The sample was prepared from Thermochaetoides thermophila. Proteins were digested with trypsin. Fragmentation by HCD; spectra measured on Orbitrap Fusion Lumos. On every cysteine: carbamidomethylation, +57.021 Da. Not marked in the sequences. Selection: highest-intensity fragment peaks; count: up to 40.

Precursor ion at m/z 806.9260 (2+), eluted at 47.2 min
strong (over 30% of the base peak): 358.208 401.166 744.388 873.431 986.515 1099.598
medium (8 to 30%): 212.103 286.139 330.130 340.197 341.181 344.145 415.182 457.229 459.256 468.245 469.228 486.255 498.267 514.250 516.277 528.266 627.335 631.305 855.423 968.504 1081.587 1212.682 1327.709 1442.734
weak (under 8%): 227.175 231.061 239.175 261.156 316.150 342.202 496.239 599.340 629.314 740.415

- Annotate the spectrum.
  y2 261.156, y3 358.208, y4 459.256, y5 516.277, y6 631.305, y7 744.388, y8 873.431, y9 986.515, y10 1099.598, y11 1212.682, y12 1327.709, y13 1442.734, b3 286.139, b4 401.166, b5 514.250, b6 627.335, b7 740.415, y3-H2O 340.197, y3-NH3 341.181, y5-H2O 498.267, y8-H2O 855.423, y9-H2O 968.504, y10-H2O 1081.587, b5-H2O 496.239, a5 486.255, a6 599.340, internal PN 212.103, internal IL 227.175, internal DD 231.061, internal VDD 330.130, internal DIL 342.202, internal DDI 344.145, internal ELDG 415.182, internal DDIL 457.229

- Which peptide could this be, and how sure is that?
  1) AVDDILLELDGTPNK (99%)

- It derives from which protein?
  Enolase (CTHT_0067300, G0SGR6, Chaetomium thermophilum), residues 89 to 103.